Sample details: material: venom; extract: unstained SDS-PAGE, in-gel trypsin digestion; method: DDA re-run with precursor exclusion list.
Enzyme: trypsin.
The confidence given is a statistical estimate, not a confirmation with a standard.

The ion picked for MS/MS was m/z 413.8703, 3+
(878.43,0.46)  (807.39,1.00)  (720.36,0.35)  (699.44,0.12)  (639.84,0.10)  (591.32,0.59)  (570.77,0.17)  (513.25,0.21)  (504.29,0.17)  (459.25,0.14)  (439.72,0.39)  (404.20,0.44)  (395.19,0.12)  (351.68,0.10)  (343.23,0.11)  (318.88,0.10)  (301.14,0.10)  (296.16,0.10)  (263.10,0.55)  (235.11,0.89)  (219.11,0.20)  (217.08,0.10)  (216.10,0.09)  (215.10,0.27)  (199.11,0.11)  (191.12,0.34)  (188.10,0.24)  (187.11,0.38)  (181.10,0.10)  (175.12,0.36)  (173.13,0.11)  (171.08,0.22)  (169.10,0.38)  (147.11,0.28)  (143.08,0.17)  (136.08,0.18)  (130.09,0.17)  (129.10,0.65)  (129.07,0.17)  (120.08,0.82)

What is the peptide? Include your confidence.
VDFASESSNKR
Posterior probability: 99%

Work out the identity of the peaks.
175.12  y1
591.32  y5
296.16  y5(2+)
720.36  y6
807.39  y7
404.20  y7(2+)
878.43  y8
439.72  y8(2+)
513.25  y9(2+)
570.77  y10(2+)
215.10  b2
351.68  y6-H2O(2+)
395.19  y7-H2O(2+)
187.11  a2
191.12  internal-FA-CO
217.08  internal-SE
219.11  internal-FA
235.11  internal-DF-CO
263.10  internal-DF
120.08  imm F

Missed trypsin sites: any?
1; cleavage was missed after K10.

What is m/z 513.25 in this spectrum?
m/z 513.25: y9(2+), the last 9 residues (FASESSNKR), charge 2+.

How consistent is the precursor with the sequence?
The expected m/z is 413.8703, making the error 0.0 ppm.

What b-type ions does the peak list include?
b2.